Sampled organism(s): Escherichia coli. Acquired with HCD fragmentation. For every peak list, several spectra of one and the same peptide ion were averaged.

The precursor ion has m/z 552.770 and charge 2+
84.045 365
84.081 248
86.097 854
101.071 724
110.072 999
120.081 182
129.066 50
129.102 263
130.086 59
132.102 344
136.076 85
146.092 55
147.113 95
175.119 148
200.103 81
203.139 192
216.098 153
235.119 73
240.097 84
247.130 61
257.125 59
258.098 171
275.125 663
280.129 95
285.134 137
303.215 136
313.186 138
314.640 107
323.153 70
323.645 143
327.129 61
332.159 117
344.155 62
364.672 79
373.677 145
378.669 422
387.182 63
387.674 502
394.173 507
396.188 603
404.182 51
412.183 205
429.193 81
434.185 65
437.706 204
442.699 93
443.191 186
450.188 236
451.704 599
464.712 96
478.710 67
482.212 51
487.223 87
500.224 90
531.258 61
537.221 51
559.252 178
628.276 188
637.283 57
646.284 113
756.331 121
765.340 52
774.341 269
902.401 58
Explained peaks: imm(Q-17) (84.05), imm(L/I) (86.10), imm(Q) (101.07), imm(H) (110.07), imm(F) (120.08), y1 (132.10), int. QA (200.10), y2 (203.14), int. SQ (216.10), a2 (247.13), int. QQ (257.13), b2 (275.13), b4^2+ (280.13), int. HF (285.13), y3-18 (313.19), b5-18^2+ (314.64), b5^2+ (323.65), int. SQQ (344.16), b6-18^2+ (378.67), b6^2+ (387.67), b3-18 (394.17), b3 (412.18), b7-18^2+ (442.70), b7-17^2+ (443.19), b7^2+ (451.70), b8-17^2+ (478.71), b8^2+ (487.22), int. HFSQ (500.22), a4 (531.26), b4 (559.25), b5-18 (628.28), b5 (646.28), b6-18 (756.33), b6 (774.34), b7 (902.40)
Sequences that fit:
- HHHFSQQAL	0.99
Modifications: none | Monoisotopic mass: 1103.5261 Da | Matched intensity: 72% | Protein's organism: Escherichia coli